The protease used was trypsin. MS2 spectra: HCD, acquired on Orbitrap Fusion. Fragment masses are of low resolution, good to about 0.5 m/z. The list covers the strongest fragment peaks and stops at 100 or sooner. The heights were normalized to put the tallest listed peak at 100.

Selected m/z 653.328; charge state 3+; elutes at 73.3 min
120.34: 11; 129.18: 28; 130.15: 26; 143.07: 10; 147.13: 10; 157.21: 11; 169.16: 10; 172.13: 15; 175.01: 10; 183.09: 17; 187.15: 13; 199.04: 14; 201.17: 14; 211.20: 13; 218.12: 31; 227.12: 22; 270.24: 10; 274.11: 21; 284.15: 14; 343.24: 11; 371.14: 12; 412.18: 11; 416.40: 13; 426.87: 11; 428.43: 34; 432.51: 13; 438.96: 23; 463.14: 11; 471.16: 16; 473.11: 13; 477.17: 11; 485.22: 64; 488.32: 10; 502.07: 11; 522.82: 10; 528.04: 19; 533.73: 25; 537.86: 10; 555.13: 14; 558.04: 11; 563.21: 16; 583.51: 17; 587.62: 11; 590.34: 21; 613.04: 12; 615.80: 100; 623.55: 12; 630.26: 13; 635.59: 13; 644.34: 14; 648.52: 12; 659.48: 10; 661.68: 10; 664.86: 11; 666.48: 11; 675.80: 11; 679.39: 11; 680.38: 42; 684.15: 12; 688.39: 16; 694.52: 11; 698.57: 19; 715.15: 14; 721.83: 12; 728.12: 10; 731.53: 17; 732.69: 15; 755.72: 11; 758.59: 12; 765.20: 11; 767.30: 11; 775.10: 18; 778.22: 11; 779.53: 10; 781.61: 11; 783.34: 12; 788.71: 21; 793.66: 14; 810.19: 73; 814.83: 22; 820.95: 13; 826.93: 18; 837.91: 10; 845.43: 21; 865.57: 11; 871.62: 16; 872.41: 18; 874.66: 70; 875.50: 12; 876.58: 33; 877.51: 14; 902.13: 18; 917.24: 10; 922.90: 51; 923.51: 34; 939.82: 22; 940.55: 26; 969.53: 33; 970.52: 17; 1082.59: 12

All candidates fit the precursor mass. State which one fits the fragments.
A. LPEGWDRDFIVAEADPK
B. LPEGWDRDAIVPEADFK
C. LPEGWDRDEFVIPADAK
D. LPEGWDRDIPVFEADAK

Option D, LPEGWDRDIPVFEADAK. Compare the matched b and y ions: 15 for A, 13 for B, 14 for C and 20 for D.

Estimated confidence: 99%
Fragment ions: 120.34 (imm. F); 147.13 (y1); 211.20 (b2); 218.12 (y2); 438.96 (y8²⁺); 485.22 (b8²⁺); 583.51 (b5 or y15³⁺); 590.34 (b10²⁺); 615.80 (y16³⁺); 680.38 (y6); 688.39 (y12²⁺); 778.22 (b13²⁺); 779.53 (y7); 781.61 (y13²⁺); 810.19 (y14²⁺); 874.66 (y15²⁺); 876.58 (y8); 877.51 (y8 iso1); 922.90 (y16²⁺); 969.53 (b8); 970.52 (b8 iso1); 1082.59 (b9)